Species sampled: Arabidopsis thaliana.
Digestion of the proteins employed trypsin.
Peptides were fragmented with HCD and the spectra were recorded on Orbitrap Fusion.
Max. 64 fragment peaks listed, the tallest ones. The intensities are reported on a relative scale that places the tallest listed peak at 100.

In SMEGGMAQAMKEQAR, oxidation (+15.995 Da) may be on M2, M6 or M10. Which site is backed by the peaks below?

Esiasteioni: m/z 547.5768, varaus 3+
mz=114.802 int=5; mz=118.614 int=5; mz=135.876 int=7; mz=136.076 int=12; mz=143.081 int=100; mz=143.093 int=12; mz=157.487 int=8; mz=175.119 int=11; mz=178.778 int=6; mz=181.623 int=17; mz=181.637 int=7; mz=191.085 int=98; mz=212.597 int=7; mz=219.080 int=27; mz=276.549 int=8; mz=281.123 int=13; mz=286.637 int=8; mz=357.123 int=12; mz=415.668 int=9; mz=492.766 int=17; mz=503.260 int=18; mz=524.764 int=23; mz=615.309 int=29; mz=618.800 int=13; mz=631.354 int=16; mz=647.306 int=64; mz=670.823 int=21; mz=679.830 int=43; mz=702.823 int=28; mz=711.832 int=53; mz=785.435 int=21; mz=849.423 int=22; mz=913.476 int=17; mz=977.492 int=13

It sits on M10: SMEGGMAQAM[+15.9949]KEQAR. The modification must be on M10, not on M6, to fit y_9²⁺ at 524.764, y_7 at 849.423 and y_8 at 977.492. Checked against b_2 at 219.080, y_12²⁺ at 647.306 and y_13²⁺ at 711.832: M10 fits, no fit for M2.

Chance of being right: 99%
Peak identities: y_1 = 175.119 | y_4 = 503.260 | y_5 = 631.354 | y_7 = 849.423 | y_8 = 977.492 | y_9²⁺ = 524.764 | y_11²⁺ = 618.800 | y_12²⁺ = 647.306 | y_13²⁺ = 711.832 | b_2 = 219.080 | y_9-CH4SO²⁺ = 492.766 | y_12-CH4SO²⁺ = 615.309 | y_13-CH4SO²⁺ = 679.830 | y_13-H2O²⁺ = 702.823 | a_2 = 191.085